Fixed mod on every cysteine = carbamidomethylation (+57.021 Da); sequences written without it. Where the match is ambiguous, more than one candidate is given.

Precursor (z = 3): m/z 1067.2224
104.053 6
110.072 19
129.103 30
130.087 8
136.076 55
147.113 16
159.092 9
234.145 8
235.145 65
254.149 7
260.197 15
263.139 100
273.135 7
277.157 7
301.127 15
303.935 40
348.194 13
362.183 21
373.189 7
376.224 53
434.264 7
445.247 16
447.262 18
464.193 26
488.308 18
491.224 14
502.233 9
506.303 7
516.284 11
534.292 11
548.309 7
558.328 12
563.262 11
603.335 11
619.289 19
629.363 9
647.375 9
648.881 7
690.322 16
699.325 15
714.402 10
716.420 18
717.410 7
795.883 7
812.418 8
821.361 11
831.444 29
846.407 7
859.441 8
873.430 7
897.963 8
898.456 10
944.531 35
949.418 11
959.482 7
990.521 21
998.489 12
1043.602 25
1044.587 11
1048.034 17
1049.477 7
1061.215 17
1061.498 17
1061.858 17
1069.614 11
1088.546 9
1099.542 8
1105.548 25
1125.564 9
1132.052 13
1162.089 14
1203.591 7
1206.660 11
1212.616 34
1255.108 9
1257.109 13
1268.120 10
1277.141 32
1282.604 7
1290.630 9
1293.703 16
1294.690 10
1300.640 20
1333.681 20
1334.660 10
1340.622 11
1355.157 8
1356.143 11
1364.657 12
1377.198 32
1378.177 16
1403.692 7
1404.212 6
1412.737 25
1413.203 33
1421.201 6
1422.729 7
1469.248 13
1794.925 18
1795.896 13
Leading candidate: VYLASLETLDN[+0.9840]GKPFQESYVLDLDEVIK
Confidence: 0.98
PTMs: deamidation on N11
Monoisotopic mass: 3198.6224 Da
Mass error: +7.2 ppm
Share of listed intensity explained: 56%
Bonds covered: 23 of 27
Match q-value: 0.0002
Source protein: Aldehyde dehydrogenase X, mitochondrial (Aldh1b1, Q9CZS1)
Position in protein: 119-146
Protein's organism: Mus musculus
Order not fixed by the main ion series: V1-Y2, G12-K13, P14-Q16
Fragment ions: 147.113 y1 +K, 260.197 y2 +I, 488.308 y4 +EV, 603.335 y5 +D, 716.420 y6 +L, 831.444 y7 +D, 944.531 y8 +L, 1043.602 y9 +V, 1206.660 y10 +Y, 1293.703 y11 +S, 1422.729 y12 +E, 1794.925 y15 +PFQ, 897.963 y15^2, 990.521 y17^2 +GK, 1048.034 y18^2 +N[+0.9840], 1105.548 y19^2 +D, 1162.089 y20^2 +L, 1212.616 y21^2 +T, 1277.141 y22^2 +E, 1333.681 y23^2 +L, 1377.198 y24^2 +S, 1469.248 y26^2 +LA, 263.139 b2 +VY, 376.224 b3 +L, 447.262 b4 +A, 534.292 b5 +S, 647.375 b6 +L, 1421.201 b25^2, 129.103 y1-H2O, 130.087 y1-NH3, 1268.120 y22-H2O^2, 1404.212 y25-NH3^2, 516.284 b5-H2O, 629.363 b6-H2O, 1203.591 b11-NH3, 1290.630 b23-NH3^2, 235.145 a2, 1061.215 parent-H2O^3, 277.157 internal-YL, 348.194 internal-YLA, 373.189 internal-PFQ, 502.233 internal-PFQE, 136.076 immonium Y

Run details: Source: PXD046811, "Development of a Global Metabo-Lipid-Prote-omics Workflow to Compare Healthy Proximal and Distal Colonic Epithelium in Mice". The biological source of the sample is Mus musculus. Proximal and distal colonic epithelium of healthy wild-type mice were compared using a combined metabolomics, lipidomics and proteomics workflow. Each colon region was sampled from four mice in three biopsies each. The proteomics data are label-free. Sample details: genotype: wild type; health: healthy. Digestion enzyme: trypsin. How were the spectra acquired? On Q Exactive HF-X, using HCD.